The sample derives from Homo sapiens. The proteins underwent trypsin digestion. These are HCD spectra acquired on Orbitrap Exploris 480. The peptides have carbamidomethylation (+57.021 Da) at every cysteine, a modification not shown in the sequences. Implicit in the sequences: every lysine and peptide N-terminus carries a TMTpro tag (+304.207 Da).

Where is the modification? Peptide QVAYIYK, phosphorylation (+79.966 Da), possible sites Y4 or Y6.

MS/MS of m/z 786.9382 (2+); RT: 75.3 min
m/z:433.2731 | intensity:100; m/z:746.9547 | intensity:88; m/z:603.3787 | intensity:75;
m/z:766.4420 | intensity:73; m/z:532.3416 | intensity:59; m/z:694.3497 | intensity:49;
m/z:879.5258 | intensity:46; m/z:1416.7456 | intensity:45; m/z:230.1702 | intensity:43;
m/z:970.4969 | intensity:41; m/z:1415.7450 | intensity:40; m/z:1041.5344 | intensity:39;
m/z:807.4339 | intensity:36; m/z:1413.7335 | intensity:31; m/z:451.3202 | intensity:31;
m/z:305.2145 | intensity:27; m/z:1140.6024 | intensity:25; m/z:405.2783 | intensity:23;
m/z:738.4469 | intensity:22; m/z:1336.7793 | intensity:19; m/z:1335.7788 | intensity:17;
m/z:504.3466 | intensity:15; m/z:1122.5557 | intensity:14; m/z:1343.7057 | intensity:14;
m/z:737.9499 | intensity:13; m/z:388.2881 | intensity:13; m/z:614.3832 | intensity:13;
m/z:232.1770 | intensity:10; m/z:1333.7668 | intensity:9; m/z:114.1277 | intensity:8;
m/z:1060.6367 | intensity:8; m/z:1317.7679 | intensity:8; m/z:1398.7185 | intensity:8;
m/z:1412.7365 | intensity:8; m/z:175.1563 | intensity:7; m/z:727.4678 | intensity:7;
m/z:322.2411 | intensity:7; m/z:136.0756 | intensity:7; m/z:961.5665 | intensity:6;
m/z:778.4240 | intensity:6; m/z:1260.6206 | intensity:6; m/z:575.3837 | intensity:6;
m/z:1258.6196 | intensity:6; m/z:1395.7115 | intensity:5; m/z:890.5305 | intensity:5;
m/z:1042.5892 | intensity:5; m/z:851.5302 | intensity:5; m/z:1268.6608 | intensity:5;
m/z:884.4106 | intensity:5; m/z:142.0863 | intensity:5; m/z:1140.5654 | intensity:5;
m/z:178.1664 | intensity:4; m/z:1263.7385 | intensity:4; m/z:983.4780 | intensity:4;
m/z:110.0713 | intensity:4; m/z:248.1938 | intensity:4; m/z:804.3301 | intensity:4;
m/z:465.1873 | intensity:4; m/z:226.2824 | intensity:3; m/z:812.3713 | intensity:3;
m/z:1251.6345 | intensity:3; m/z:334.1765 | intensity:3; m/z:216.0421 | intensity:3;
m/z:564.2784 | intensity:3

Localized to Y6: QVAYIY[+79.9663]K. It is Y6, and not Y4, that fits y2+ at 694.3497, b4+ at 766.4420 and b5+ at 879.5258.

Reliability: 0.99
Identified fragments: immonium Y (136.0756), immonium Y(ph) (216.0421), cleaved tag (305.2145), int VAY (334.1765), a1+ (405.2783), b1+ (433.2731), y1+ (451.3202), a2+ (504.3466), b2+ (532.3416), a3+ (575.3837), b3+ (603.3787), y2+ (694.3497), parent-H3PO4++ (737.9499), a4+ (738.4469), b4+ (766.4420), parent-NH3++ (778.4240), y3+ (807.4339), a5+ (851.5302), b5+ (879.5258), y4+ (970.4969), y5+ (1041.5344), b6+ (1122.5557), y6+ (1140.6024)